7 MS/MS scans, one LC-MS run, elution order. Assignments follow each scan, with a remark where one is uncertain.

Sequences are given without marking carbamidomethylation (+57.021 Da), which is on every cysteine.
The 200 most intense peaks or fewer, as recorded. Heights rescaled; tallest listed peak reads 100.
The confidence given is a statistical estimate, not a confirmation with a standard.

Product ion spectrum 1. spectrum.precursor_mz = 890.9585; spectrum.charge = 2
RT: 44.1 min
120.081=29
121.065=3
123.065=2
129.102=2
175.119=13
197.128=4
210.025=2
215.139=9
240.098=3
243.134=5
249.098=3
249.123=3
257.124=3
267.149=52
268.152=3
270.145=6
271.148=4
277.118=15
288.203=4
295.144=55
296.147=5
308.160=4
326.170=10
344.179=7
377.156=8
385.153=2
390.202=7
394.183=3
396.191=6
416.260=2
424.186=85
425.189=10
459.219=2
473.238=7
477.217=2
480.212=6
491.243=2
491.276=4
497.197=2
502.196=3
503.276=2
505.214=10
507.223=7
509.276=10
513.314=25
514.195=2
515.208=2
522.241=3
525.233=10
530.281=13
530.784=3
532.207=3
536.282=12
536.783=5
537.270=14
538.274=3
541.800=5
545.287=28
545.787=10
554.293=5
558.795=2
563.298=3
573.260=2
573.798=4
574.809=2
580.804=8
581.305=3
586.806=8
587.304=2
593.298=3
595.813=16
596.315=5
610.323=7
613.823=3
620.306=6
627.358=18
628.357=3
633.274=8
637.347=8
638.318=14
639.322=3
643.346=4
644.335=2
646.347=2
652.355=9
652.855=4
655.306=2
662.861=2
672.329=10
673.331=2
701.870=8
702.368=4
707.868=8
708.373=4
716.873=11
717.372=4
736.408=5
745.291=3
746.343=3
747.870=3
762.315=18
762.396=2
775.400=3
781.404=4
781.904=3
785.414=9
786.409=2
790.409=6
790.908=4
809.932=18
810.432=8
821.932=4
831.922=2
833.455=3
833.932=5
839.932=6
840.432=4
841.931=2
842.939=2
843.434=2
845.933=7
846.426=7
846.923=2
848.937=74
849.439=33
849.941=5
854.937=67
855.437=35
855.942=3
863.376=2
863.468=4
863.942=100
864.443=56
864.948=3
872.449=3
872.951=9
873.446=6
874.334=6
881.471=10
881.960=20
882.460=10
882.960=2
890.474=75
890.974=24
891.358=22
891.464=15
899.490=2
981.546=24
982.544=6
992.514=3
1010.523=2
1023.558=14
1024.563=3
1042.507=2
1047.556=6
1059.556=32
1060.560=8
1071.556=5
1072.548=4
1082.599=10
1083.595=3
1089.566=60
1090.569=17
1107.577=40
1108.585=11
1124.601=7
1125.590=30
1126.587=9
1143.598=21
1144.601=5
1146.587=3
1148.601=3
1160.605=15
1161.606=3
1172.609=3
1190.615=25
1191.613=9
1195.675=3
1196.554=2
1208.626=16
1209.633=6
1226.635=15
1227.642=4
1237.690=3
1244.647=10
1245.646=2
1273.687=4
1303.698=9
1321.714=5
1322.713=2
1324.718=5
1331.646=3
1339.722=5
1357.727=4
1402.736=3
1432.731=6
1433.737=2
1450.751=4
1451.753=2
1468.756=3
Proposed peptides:
* FFEITPEK(hex)NPQLR (0.90)
Mods: a hexose on K8
Bond coverage: 9 of 12
Fragment matches:
b3: 424.186
b2: 295.144
a2: 267.149
y8-H2O: 1125.590
imm F: 120.081
y4: 513.314
y8: 1143.598
p-H2O^2: 881.960
y5: 627.358
y9-H2O: 1226.635
b5: 638.318
b4: 537.270
y1: 175.119
p-H2O^2+i: 882.460
internal EIT-H2O: 326.170
b3+i: 425.189
y9: 1244.647
a4: 509.276
y8-H2O+i: 1126.587
internal EIT: 344.179
internal FEI: 390.202
a5: 610.323
b5-H2O: 620.306
a3: 396.191
y8+i: 1144.601
y10-H2O: 1339.722
b2+i: 296.147
y9-H2O+i: 1227.642
y2: 288.203
y10: 1357.727
b5+i: 639.322
a2+i: 268.152
y11-H2O: 1468.756
y5+i: 628.357
y9-H2O^2: 613.823
b4+i: 538.274
y8-H2O^2: 563.298
y3: 416.260
y9+i: 1245.646
p-H2O^2+2i: 882.960

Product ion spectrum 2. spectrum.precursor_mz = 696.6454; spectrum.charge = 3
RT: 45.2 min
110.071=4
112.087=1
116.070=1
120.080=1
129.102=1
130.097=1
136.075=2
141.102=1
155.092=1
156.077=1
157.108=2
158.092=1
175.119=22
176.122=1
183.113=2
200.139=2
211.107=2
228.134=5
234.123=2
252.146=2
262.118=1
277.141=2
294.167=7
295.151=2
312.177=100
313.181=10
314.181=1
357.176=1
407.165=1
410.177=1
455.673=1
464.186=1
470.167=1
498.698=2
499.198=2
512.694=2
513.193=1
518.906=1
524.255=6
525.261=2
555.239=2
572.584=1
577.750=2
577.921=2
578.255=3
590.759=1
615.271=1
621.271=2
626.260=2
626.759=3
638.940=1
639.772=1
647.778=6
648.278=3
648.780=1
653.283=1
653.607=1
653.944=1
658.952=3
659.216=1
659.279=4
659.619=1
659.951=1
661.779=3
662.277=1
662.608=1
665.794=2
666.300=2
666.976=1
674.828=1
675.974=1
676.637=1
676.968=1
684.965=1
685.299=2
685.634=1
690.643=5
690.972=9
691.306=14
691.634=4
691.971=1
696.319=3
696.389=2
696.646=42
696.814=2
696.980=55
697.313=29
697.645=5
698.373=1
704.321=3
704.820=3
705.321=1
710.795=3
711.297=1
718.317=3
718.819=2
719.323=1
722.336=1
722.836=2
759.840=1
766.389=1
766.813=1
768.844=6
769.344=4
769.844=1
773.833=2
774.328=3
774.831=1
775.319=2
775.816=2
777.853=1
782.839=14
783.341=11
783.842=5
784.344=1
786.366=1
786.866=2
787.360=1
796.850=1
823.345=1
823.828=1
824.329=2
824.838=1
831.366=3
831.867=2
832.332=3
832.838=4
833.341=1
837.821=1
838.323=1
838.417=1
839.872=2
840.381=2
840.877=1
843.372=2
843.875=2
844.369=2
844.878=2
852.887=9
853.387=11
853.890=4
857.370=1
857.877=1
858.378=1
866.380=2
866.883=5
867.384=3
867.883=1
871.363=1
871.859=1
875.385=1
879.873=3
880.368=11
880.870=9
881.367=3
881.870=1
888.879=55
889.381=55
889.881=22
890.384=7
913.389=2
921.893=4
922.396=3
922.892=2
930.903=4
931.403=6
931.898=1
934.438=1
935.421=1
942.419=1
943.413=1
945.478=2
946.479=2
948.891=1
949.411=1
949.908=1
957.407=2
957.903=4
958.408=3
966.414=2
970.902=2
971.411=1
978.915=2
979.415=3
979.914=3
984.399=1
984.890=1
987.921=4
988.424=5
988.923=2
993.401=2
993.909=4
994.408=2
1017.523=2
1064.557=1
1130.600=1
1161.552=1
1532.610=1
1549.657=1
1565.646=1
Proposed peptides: unidentified

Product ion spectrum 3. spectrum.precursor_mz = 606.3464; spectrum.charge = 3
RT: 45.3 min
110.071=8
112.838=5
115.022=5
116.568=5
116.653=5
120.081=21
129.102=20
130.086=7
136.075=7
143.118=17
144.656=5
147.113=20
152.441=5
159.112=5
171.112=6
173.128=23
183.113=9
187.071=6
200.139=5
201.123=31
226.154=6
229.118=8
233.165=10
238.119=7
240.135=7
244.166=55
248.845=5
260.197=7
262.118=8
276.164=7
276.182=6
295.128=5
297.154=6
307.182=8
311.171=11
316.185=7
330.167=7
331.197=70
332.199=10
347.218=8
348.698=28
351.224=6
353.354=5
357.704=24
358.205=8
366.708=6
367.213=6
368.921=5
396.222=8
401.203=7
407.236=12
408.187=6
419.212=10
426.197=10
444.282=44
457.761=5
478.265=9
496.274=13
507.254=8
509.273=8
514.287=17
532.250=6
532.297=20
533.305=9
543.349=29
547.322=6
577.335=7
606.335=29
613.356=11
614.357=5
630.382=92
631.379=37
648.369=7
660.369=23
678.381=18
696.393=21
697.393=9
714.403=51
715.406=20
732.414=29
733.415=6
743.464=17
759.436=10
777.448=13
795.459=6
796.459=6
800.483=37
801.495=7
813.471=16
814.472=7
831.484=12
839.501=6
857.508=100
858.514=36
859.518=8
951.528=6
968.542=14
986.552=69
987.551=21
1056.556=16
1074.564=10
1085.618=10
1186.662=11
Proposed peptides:
* K(hex)QIVTVEGGLSVISPK (0.85)
Mods: a hexose on K1
Bond coverage: 14 of 15
Fragment matches:
y9: 857.508
y6: 630.382
y3: 331.197
y10: 986.552
y2: 244.166
b5-H2O: 714.403
y4: 444.282
y6+i: 631.379
y8: 800.483
y9+i: 858.514
internal VT: 201.123
y5: 543.349
b5: 732.414
b5-H2O^2: 357.704
internal VT-CO: 173.128
y10+i: 987.551
y1: 147.113
b3: 532.297
b5-H2O+i: 715.406
y1-H2O: 129.102
b12-H2O^2: 678.381
internal GL-CO: 143.118
y7: 743.464
b3-H2O: 514.287
b9-H2O: 1056.556
b6-H2O: 813.471
y10-H2O: 968.542
b6: 831.484
b6-H2O^2: 407.236
b4-H2O: 613.356
y12: 1186.662
b2: 419.212
y3+i: 332.199
b9: 1074.564
y11: 1085.618
internal VT-H2O: 183.113
b3+i: 533.305
b5-H2O^2+i: 358.205
b4-H2O^2: 307.182
internal VE: 229.118
b8^2: 509.273
y9+2i: 859.518
b4^2: 316.185
b2-H2O: 401.203
b6-H2O+i: 814.472
y1-NH3: 130.086
internal TVE: 330.167
b5+i: 733.415
y9-H2O: 839.501
internal EG: 187.071
y2-H2O: 226.154
internal GL: 171.112
b5^2: 366.708
b4-H2O+i: 614.357

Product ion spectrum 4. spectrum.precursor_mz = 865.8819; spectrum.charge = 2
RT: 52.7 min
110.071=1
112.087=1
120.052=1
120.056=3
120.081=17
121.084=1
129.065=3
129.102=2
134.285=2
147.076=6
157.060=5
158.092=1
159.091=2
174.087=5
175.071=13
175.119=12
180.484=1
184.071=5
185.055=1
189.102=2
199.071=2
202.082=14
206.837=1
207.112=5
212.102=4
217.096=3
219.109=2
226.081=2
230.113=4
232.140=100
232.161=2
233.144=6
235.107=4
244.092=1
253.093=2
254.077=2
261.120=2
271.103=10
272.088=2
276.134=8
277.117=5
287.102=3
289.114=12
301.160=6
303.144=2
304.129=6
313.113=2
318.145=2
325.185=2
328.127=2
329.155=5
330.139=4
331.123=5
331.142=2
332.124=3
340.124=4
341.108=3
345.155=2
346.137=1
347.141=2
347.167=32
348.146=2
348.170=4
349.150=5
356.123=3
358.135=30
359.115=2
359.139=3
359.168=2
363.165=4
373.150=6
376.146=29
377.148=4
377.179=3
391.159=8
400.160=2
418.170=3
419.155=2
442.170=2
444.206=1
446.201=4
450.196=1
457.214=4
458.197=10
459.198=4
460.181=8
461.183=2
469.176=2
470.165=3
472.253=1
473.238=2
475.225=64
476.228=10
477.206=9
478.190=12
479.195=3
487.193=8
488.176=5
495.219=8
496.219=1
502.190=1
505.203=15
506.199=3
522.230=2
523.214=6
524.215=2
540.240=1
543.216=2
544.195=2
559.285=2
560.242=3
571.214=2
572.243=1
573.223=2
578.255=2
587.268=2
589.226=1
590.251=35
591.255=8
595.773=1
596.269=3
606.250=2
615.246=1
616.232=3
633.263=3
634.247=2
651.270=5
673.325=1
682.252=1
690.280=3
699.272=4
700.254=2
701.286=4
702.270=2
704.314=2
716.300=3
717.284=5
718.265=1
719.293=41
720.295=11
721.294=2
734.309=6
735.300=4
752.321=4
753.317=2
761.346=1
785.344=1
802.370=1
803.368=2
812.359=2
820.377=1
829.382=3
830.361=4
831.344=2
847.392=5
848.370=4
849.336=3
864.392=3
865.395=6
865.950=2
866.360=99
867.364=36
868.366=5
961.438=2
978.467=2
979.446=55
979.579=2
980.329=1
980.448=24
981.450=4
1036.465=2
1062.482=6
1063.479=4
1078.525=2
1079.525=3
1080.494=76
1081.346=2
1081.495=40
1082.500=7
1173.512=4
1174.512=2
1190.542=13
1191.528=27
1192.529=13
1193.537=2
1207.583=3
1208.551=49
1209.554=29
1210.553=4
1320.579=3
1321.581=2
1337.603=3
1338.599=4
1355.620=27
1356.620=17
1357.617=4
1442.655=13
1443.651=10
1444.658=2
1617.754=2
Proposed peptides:
* SSNSFQTLFEN(deam)QN(deam)GR (0.99)
Mods: deamidation on N11 and deamidation on N13
Bond coverage: 12 of 14
Fragment matches:
y2: 232.140
y9: 1080.494
y4: 475.225
y8: 979.446
y10: 1208.551
y6: 719.293
y9+i: 1081.495
y5: 590.251
y3: 347.167
b4-H2O: 358.135
y10+i: 1209.554
b4: 376.146
y11: 1355.620
y10-NH3: 1191.528
y8+i: 980.448
y11+i: 1356.620
imm F: 120.081
b5-H2O: 505.203
internal SN: 202.082
y12: 1442.655
y10-H2O: 1190.542
b2: 175.071
y10-NH3+i: 1192.529
b3: 289.114
y1: 175.119
y6+i: 720.295
b3-H2O: 271.103
y12+i: 1443.651
y4+i: 476.228
y4-NH3: 458.197
internal NSFQ: 477.206
a5: 495.219
y5+i: 591.255
internal FQ: 276.134
y9+2i: 1082.500
y2+i: 233.144
b5: 523.214
a2: 147.076
b7-H2O: 734.309
y9-H2O: 1062.482
internal NSF: 349.150
b8-H2O: 847.392
internal SN-H2O: 184.071
internal FE: 277.117
y3-H2O: 329.155
internal SF-CO: 207.112
b2-H2O: 157.060
b6: 651.270
internal SN-CO: 174.087
y4-NH3+i: 459.198
y8+2i: 981.450
internal QT: 230.113
y11+2i: 1357.617
y3-NH3: 330.139
y9-H2O+i: 1063.479
internal SFQ: 363.165
y4-H2O: 457.214
internal QT-H2O: 212.102
b8-NH3: 848.370
internal SF: 235.107
b4+i: 377.148
b7-NH3: 735.300
y10+2i: 1210.553
b7: 752.321
y11-NH3: 1338.599
y3+i: 348.170
y6-H2O: 701.286
y11-H2O: 1337.603
internal SF-H2O: 217.096
internal FQT: 377.179
b4-H2O+i: 359.139
y7-NH3: 849.336
b6-H2O: 633.263
y10-NH3^2: 596.269
internal NSF-H2O: 331.142
y12+2i: 1444.658
y10-NH3+2i: 1193.537
internal FQT-H2O: 359.168
b6-NH3: 634.247
y5-NH3: 573.223
a3: 261.120
y6-NH3: 702.270
y6+2i: 721.294
b5+i: 524.215
y8-H2O: 961.438
internal SFQ-H2O: 345.155
b3-NH3: 272.088
y10-H2O^2: 595.773
imm F+i: 121.084
a5+i: 496.219
internal N(deam)Q: 244.092
imm R-NH3: 112.087
y1-NH3: 158.092

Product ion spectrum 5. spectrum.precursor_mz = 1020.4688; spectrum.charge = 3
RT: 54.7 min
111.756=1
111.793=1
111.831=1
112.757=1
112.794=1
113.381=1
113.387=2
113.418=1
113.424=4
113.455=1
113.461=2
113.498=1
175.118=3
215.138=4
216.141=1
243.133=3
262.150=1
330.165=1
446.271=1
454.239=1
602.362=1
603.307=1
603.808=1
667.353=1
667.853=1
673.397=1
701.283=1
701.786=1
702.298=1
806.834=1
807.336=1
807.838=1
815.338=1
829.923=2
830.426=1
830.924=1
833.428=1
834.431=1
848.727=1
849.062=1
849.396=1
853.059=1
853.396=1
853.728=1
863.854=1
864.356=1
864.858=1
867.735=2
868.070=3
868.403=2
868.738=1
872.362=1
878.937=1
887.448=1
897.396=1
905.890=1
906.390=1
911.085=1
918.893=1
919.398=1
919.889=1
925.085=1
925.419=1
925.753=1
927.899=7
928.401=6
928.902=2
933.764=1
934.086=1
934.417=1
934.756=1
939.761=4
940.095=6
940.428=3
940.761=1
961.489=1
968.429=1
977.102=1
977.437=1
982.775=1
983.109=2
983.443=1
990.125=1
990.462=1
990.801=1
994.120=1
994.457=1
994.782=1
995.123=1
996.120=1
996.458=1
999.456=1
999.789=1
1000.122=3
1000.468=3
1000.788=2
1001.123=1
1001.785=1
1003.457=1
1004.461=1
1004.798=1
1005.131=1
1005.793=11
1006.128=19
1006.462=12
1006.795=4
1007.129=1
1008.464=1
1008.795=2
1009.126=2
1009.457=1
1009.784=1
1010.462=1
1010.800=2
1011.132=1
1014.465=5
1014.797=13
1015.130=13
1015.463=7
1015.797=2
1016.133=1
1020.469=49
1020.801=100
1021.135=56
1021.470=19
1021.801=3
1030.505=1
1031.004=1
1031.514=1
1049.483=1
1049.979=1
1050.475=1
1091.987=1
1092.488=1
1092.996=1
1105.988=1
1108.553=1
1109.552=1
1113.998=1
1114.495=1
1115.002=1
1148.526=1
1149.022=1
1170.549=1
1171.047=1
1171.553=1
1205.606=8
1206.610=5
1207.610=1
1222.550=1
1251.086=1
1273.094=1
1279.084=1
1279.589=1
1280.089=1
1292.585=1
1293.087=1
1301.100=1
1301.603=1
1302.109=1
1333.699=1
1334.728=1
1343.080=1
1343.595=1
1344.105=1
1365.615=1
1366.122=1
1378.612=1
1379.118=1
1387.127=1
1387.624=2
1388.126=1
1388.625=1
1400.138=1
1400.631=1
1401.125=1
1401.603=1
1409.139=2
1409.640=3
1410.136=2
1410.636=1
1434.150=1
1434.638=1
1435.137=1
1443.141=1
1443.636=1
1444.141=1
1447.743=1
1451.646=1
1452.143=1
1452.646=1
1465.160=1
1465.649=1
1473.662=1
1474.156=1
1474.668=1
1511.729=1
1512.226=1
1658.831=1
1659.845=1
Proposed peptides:
* IESEGGFIETWNPNNKPFQCAGVALSR, carrying a calcium ion in place of two protons (+37.947 Da) at an undetermined site (0.90)
Fragment matches:
p^3+i: 1020.801
p^3+2i: 1021.135
p^3: 1020.469
p^3+3i: 1021.470
p-NH3^3: 1014.797
p-NH3^3+i: 1015.130
y11: 1205.606
b16^2: 927.899
p-NH3^3+2i: 1015.463
b16^2+i: 928.401
y25^3+i: 940.095
p-H2O^3: 1014.465
y11+i: 1206.610
y25^3: 939.761
a2: 215.138
b2: 243.133
y25^2+i: 1409.640
y25^3+2i: 940.428
y1: 175.118
y25^2: 1409.139
p-NH3^3+3i: 1015.797
b16^2+2i: 928.902
y26^3+i: 983.109
y15^2: 829.923
y25^2+2i: 1410.136
y23^2+i: 1301.603
y25-H2O^2+i: 1400.631
y11+2i: 1207.610
y8: 833.428
y15^2+i: 830.426
b19^2+i: 1114.495
y26^3: 982.775
b19^2: 1113.998
y25-H2O^2+2i: 1401.125
y12: 1333.699
y26^3+2i: 983.443
b16-H2O^2+i: 919.398
y26^2+i: 1474.156
y23^2+2i: 1302.109
y9: 961.489
y25-H2O^2: 1400.138
b26^2: 1443.141
y7: 673.397
y25^3+3i: 940.761
y23^2: 1301.100
b26^2+i: 1443.636
y18^2+i: 1031.004
y11^2: 603.307
y18^2: 1030.505
y12^2: 667.353
b19^2+2i: 1115.002
y20^2+i: 1171.047
y10: 1108.553
b3: 330.165
y25^2+3i: 1410.636
y6: 602.362
y15: 1658.831
y26^2: 1473.662
y15^2+2i: 830.924
y8+i: 834.431
b16-H2O^2: 918.893
y23-NH3^2: 1292.585
y4: 446.271
y26^2+2i: 1474.668
y24^2+i: 1366.122
y24^2: 1365.615
y20^2: 1170.549
y12^2+i: 667.853
y23-NH3^2+i: 1293.087
y2: 262.150
b26-H2O^2: 1434.150
internal PNNK: 454.239
y18^2+2i: 1031.514
b24^2: 1343.080
y20^2+2i: 1171.553
y15+i: 1659.845
b26^2+2i: 1444.141
y10+i: 1109.552
y13: 1447.743
y11^2+i: 603.808
a2+i: 216.141

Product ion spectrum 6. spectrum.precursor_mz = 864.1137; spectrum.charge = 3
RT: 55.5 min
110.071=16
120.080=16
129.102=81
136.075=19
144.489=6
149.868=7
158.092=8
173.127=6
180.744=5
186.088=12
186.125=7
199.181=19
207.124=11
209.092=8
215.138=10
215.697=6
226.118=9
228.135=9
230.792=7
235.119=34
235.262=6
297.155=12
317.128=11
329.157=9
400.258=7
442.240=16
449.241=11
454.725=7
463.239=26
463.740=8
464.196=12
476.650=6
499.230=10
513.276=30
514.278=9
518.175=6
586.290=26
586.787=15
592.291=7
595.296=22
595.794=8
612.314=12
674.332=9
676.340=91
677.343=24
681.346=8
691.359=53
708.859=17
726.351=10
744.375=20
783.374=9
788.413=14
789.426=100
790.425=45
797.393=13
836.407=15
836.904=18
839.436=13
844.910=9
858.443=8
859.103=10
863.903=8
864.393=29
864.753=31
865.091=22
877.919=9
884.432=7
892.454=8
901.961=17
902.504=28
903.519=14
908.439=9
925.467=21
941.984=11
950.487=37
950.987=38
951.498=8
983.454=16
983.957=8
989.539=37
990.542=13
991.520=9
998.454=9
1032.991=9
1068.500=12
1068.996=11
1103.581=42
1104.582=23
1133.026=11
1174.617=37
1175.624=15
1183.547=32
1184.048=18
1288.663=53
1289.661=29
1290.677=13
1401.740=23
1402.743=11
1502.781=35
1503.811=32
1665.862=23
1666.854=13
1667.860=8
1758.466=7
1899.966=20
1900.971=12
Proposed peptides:
* KNAMFVPHYTLNANSIIYALN(-nh3)GR (0.65)
Fragment matches:
y7: 789.426
y6: 676.340
y12: 1288.663
b6: 691.359
y7+i: 790.425
y10: 1103.581
y17^2+i: 950.987
y9: 989.539
y11: 1174.617
y17^2: 950.487
y14: 1502.781
internal PH: 235.119
y5: 513.276
y12+i: 1289.661
y8: 902.504
b10-H2O^2: 586.290
b8^2: 463.239
y6+i: 677.343
y10+i: 1104.582
y13: 1401.740
y15: 1665.862
b10^2: 595.296
b8: 925.467
y17: 1899.966
b13^2: 744.375
imm Y: 136.075
b15-NH3^2+i: 836.904
b12^2: 708.859
y16^2: 901.961
imm H: 110.071
y4: 442.240
imm F: 120.080
y11+i: 1175.624
b15-NH3^2: 836.407
b10-H2O^2+i: 586.787
b7: 788.413
y9+i: 990.542
y15+i: 1666.854
b3-NH3: 297.155
internal NA: 186.088
y17+i: 1900.971
internal PHYTL: 612.314
internal NAMF: 464.196
y13+i: 1402.743
internal NAM: 317.128
y17-NH3^2: 941.984
internal PH-CO: 207.124
internal TL: 215.138
internal PHYTLN: 726.351
internal PHYT: 499.230
b8-NH3: 908.439
b6-NH3: 674.332
internal LN: 228.135
b2-NH3: 226.118
y3: 329.157
b15^2: 844.910
y5+i: 514.278
y15+2i: 1667.860
b10^2+i: 595.794
p-NH3^3: 858.443
b8^2+i: 463.740
b16-H2O^2: 892.454
y1-NH3: 158.092
b8-NH3^2: 454.725
b5: 592.291

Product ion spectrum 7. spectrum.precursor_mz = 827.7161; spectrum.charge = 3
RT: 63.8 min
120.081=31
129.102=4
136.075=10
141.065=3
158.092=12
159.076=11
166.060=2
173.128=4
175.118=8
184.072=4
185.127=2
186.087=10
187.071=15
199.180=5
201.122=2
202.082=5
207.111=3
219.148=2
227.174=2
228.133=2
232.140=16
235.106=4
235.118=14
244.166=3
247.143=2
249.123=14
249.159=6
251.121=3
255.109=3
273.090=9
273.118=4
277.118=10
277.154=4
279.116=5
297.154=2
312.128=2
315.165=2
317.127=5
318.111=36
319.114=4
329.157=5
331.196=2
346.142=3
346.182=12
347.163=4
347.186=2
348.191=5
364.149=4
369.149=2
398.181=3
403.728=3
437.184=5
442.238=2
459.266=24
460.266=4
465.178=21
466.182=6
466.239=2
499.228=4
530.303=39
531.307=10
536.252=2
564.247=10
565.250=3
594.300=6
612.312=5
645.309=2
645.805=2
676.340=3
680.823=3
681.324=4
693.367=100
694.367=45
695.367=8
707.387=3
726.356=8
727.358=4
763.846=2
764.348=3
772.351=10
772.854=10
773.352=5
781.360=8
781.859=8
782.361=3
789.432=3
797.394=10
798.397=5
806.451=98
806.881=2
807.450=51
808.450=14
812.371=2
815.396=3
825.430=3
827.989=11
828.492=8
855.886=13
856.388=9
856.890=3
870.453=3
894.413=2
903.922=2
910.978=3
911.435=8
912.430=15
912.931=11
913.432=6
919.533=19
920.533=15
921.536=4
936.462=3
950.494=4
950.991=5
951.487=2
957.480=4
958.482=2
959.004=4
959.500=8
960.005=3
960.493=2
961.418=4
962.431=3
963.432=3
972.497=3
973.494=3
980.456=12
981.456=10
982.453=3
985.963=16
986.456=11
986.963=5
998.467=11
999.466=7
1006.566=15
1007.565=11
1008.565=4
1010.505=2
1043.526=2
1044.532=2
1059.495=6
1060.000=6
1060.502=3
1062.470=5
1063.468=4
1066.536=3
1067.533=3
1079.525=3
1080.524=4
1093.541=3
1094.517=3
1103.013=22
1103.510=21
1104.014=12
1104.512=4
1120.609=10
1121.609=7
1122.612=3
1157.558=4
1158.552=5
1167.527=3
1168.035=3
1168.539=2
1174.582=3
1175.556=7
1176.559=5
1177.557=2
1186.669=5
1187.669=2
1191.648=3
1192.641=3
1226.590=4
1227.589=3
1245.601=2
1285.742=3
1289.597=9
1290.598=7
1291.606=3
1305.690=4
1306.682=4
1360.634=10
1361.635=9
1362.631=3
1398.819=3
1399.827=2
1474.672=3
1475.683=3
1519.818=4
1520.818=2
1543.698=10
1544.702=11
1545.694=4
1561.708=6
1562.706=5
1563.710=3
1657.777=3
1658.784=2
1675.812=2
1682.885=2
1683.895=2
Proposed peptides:
* FESFFLSSTEAQQSYLQGFSR and a sodium ion in place of a proton (+21.982 Da), position not fixed by the fragments (0.90)
Fragment matches:
imm F: 120.081
y19^2: 1103.013
y19^2+i: 1103.510
y17^2: 985.963
y16^2: 912.430
a2: 249.123
y15^2: 855.886
y19^2+2i: 1104.014
y1-NH3: 158.092
y16^2+i: 912.931
imm Y: 136.075
b2: 277.118
y15^2+i: 856.388
y1: 175.118
y5: 594.300
y18^2+i: 1060.000
y18^2: 1059.495
y16^2+2i: 913.432
y19^2+3i: 1104.512
b3: 364.149
y8: 957.480
y18^2+2i: 1060.502
y15^2+2i: 856.890
b3-H2O: 346.142
y6: 707.387
y20^2: 1167.527
y7: 870.453
y20^2+i: 1168.035
y4: 466.239
y14^2: 812.371
y8+i: 958.482
y16-NH3^2: 903.922
y20^2+2i: 1168.539

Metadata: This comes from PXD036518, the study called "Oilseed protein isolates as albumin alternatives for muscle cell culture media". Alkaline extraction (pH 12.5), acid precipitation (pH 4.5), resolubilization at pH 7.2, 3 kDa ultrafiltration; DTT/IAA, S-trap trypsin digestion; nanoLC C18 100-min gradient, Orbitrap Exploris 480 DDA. The sample: organism: Glycine max; material: soybean protein isolate; extract: alkaline extraction, acid precipitation, soluble at pH 7.2, ultrafiltration 3 kDa. Protease: trypsin. Instrument: Orbitrap Exploris 480 (fragmentation by HCD).